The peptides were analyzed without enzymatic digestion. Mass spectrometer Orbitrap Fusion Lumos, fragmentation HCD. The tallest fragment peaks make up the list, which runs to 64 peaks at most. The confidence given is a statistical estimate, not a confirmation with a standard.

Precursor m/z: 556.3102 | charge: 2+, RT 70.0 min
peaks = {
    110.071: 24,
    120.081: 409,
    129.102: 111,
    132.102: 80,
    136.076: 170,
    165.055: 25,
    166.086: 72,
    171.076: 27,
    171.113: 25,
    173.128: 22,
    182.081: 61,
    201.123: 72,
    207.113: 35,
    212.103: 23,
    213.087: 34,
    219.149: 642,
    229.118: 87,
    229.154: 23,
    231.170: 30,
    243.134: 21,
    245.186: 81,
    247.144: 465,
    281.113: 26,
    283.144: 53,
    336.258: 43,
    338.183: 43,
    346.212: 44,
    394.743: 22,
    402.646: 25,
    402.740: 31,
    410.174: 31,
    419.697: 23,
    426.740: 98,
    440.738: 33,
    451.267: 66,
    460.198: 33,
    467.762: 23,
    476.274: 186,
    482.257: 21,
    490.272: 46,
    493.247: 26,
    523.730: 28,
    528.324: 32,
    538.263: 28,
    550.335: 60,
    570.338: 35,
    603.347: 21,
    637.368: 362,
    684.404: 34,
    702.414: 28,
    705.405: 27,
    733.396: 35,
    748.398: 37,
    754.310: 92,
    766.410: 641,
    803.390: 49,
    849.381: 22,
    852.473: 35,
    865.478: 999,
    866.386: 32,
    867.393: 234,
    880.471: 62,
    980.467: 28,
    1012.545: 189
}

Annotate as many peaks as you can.
y1 (182.081), y2 (338.183), y3 (451.267), y4 (550.335), y5 (637.368), y6 (766.410), y7 (865.478), y8 (1012.545), b2 (247.144), b3 (346.212), y6-H2O (748.398), a2 (219.149), internal VE-CO (201.123), internal VE (229.118), Imm-F (120.081), Imm-Y (136.076)

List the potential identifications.
VFVESVLRY (99%)

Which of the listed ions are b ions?
b2 and b3.

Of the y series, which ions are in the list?
y1, y2, y3, y4, y5, y6, y7 and y8.

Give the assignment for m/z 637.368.
At m/z 637.368: y5, corresponding to the last 5 residues (SVLRY), charge 1+.